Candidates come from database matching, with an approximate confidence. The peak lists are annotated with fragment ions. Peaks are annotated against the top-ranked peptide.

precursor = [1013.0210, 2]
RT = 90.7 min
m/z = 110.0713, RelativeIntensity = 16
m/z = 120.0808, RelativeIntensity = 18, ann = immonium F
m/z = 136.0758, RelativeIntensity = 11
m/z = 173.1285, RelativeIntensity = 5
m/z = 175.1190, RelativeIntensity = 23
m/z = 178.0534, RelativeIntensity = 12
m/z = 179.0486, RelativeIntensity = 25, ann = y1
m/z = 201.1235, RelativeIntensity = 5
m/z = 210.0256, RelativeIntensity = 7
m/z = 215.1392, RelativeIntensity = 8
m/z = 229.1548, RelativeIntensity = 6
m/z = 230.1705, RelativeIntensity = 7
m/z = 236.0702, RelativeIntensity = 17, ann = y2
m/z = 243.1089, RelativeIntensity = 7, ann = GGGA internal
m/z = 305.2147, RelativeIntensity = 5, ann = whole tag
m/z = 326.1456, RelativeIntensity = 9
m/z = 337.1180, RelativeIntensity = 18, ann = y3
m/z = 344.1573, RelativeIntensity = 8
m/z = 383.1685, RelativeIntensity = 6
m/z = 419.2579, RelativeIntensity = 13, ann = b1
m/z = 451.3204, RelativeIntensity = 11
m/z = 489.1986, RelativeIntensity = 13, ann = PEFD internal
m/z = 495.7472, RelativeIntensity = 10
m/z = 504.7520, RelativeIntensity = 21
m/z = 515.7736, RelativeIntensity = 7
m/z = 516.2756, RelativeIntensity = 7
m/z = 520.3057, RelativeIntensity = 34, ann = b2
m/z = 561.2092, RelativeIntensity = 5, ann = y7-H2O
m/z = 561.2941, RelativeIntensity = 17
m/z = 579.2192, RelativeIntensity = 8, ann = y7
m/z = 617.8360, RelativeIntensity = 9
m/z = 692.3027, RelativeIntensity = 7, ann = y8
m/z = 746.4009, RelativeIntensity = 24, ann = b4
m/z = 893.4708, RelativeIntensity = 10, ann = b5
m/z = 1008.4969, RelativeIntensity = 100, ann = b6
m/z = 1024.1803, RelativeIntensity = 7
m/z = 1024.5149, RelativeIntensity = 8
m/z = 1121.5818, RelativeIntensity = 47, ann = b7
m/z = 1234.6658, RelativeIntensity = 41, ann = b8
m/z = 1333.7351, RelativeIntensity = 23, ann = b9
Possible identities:
1. [TMTpro]-NTPEFDILVIGGGATGC[Carbamidomethyl] - 0.99
Modifications: a TMTpro tag on the N-terminus and carbamidomethylation on C17 | Calculated monoisotopic mass: 2024.0209 Da | Error: +3.2 ppm | Explained intensity: 65% | Cleavages seen: 12 of 16

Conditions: Species listed for the study: Acyrthosiphon pisum and Mus musculus. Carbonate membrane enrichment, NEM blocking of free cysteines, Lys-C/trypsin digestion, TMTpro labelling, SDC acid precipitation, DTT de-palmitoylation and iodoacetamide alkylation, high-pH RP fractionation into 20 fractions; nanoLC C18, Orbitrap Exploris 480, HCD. Recorded for this sample: material: tissue membrane protein fraction (pooled TMT mix of six tissues); tmt channels: kidney, heart, brain, liver, brown adipose tissue, white adipose tissue (2 replicates each), tissue mixture; extract: SDC-ACE enriched de-palmitoylated peptides; method: TMTpro labelling, high pH RP fractionation, Orbitrap Exploris 480, HCD; fraction: high pH fraction 04. Enzyme: trypsin. The method of fragmentation was HCD.